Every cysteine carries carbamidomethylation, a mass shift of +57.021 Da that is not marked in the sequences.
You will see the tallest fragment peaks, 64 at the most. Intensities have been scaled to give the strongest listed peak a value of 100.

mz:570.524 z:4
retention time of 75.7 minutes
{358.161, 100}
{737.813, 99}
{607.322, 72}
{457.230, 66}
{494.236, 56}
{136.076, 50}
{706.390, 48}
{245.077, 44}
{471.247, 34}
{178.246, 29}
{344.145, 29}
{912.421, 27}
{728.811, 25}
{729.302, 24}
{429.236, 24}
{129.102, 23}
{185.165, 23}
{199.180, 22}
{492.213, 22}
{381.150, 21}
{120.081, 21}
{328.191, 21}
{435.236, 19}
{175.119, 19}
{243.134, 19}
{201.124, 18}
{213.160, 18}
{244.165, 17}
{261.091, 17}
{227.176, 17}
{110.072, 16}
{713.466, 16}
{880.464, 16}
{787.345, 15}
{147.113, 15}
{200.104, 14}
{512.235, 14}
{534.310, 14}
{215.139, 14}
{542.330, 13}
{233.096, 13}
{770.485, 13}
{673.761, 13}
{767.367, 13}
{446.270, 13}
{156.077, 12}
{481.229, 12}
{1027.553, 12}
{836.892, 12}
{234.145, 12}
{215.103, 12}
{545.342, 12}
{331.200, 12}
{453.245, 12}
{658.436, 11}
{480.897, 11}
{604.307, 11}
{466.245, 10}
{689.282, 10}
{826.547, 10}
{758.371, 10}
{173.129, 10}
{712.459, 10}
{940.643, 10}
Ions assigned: 110.072 Imm-H; 129.102 y1-H2O; 136.076 Imm-Y; 147.113 y1; 244.165 y2; 331.200 y3; 381.150 b4; 494.236 b5; 607.322 b6; 689.282 y12(2+); 706.390 b7; 728.811 y13-H2O(2+); 729.302 y13-NH3(2+); 737.813 y13(2+); 787.345 y14(2+); 836.892 y15(2+)
Call: HGGEILVVPASQVDYMDVSPK and a calcium ion in place of two protons (+37.947 Da), position not fixed by the fragments
Est. probability: 0.40
Could also be: another sequence or form - 0.60

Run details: Source species: Moorella thermoacetica ATCC 39073. The sample: strain: ATCC 39073. Enzyme used for proteolysis: trypsin. Instrument used: Orbitrap Fusion Lumos. Fragmentation used: HCD.